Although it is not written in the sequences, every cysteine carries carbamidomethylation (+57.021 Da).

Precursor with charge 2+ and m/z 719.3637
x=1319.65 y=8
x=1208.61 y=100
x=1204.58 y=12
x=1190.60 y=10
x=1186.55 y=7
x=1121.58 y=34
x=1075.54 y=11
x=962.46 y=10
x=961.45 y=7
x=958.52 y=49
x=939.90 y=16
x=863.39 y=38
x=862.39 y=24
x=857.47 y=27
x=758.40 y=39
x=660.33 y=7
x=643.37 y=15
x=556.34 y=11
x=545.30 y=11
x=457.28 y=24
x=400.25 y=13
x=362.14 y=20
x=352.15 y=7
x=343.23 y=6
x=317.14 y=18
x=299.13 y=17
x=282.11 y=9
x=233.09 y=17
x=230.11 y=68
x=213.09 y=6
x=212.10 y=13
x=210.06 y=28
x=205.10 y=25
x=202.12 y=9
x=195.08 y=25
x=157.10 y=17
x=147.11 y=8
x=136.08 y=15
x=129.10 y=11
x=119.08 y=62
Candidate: TQSYTVN[+0.9840]SVGGPVK [0.99]
Modifications: deamidation on N7
Formula: C62H100N16O23
Precursor error: -1.3 ppm
Share of listed intensity explained: 62%
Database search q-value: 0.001
Protein: Band 4.1-like protein 1 (LOC116288924, A0A6P8HGD4)
Stretches of unproven order: T1-Q2, P12-V13
Fragment annotation:
ion	m/z
y1-H2O	129.10
imm(Y)	136.08
y1	147.11
int(VG)	157.10
a2	202.12
b2-H2O	212.10
b2-NH3	213.09
b2	230.11
b3-H2O	299.13
b3	317.14
y3	343.23
int(SYT)	352.15
y4	400.25
y5	457.28
y6	556.34
y7	643.37
y13-NH3^2	660.33
y8	758.40
y9	857.47
y10	958.52
y11	1121.58
y12-H2O	1190.60
y12	1208.61
y13-NH3	1319.65

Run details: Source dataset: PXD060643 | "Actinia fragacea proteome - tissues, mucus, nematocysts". The sample was taken from Actinia fragacea. Recorded for this sample: extract: SDT buffer protein extract, trypsin digest. The sample was digested using trypsin. Spectrometer: Q Exactive HF.